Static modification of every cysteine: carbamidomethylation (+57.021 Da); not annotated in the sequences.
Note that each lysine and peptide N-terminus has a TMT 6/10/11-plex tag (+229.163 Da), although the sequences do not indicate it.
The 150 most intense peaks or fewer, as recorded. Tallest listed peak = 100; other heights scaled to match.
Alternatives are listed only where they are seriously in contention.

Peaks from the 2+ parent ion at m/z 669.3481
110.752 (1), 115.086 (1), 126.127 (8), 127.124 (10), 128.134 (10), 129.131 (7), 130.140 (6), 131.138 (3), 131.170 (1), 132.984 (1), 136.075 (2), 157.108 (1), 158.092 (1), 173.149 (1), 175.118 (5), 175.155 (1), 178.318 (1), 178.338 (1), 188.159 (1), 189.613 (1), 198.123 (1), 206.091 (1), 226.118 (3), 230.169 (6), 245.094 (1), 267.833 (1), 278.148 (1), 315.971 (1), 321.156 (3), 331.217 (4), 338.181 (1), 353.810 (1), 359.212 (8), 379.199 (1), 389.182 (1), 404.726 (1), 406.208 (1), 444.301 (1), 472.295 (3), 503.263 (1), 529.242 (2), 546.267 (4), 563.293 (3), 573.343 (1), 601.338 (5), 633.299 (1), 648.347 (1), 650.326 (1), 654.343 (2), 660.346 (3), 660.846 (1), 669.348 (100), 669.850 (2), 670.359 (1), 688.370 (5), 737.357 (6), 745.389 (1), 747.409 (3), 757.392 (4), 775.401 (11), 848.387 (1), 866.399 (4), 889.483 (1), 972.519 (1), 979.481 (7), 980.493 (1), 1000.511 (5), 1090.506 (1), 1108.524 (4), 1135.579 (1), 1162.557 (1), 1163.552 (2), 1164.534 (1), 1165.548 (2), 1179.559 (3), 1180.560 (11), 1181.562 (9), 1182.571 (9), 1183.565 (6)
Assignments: y1 175.12 | y2 338.18 | y4 563.29 | y5 650.33 | y6 737.36 | y7 866.40 | y8 979.48 | b1 359.21 | b2 472.30 | b3 601.34 | b4 688.37 | b5 775.40 | b7 1000.51 | y1-18 157.11 | y1-17 158.09 | y2-17 321.16 | y4-17 546.27 | y5-17 633.30 | y7-18 848.39 | b5-18 757.39 | a1 331.22 | a2 444.30 | a3 573.34 | a5 747.41 | a7 972.52 | prec-18^2 660.35 | prec^2 669.35 | PQ-28 internal 198.12 | PQ internal 226.12 | PQY internal 389.18 | imm. Y 136.08 | cleaved tag 230.17 | reporter 126.13 | reporter 127.12 | reporter 128.13 | reporter 129.13 | reporter 130.14 | reporter 131.14 | prec-18^2+i 660.85 | prec^2+i 669.85
Putative IDs: {"EIESSPQYR": "99%"}
Modified residues: only the fixed ones
Chemical formula: C55[13C]4H93N14[15N]O20
Monoisotopic mass: 1336.6826 Da
Precursor error: -0.7 ppm
Bonds covered: 7 of 8
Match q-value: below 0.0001
From protein: Ataxin-2-like protein (ATXN2L, Q8WWM7)
Organism: Homo sapiens
Precursor neutral mass: 1336.682 Da

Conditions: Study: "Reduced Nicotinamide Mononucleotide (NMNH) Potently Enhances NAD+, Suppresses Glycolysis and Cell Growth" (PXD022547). Organism of origin: Homo sapiens. Conditions of this sample: material: cultured cells. The proteins underwent trypsin digestion. Acquisition details: instrument Orbitrap Fusion Lumos, fragmentation HCD.